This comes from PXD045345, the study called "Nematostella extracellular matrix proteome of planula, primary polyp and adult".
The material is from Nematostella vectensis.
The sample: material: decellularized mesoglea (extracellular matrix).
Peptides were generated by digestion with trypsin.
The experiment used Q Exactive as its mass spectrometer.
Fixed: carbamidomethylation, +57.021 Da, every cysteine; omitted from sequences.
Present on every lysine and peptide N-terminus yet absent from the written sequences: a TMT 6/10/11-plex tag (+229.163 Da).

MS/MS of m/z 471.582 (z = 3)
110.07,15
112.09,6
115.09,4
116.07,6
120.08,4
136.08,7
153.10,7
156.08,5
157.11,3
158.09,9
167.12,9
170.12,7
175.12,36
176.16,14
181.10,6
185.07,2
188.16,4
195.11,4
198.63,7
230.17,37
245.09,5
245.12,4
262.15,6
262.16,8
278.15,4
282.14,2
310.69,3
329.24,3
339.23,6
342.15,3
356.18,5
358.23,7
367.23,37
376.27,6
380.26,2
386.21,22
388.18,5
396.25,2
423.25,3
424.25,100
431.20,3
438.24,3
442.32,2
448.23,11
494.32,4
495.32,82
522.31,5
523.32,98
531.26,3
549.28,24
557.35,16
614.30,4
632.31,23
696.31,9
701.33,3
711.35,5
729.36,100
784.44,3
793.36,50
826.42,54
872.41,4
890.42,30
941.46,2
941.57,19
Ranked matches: {"HGVPPM[+15.9949]TWSR": 0.99}
Molecular formula: C60[13C]4H98N17[15N]O16S | Calculated monoisotopic mass: 1411.7233 Da | Share of listed intensity explained: 80% | Backbone bonds with an ion: 9 of 9 | Source protein: SCP domain-containing protein (NEMVEDRAFT_v1g79411, A7RF72) | Taxon: Nematostella vectensis | Observed mass: 1411.724 Da
Peak annotations:
- H immonium, 110.07
- R-NH3 immonium, 112.09
- y1-H2O, 157.11
- y1-NH3, 158.09
- internal-PP-CO, 167.12
- y1, 175.12
- internal-PP, 195.11
- whole tag, 230.17
- internal-PM[+15.9949], 245.09
- y2-NH3, 245.12
- y2, 262.15
- b3 2+, 262.16
- b4 2+, 310.69
- a1, 339.23
- internal-PPM[+15.9949], 342.15
- b1, 367.23
- y6-H2O 2+, 388.18
- a2, 396.25
- b2, 424.25
- y3-NH3, 431.20
- y3, 448.23
- a3, 495.32
- b3, 523.32
- y4-H2O, 531.26
- y4, 549.28
- y5-CH4SO, 632.31
- y5, 696.31
- y6-CH4SO, 729.36
- y6, 793.36
- y7-CH4SO, 826.42
- y7-H2O, 872.41
- y7, 890.42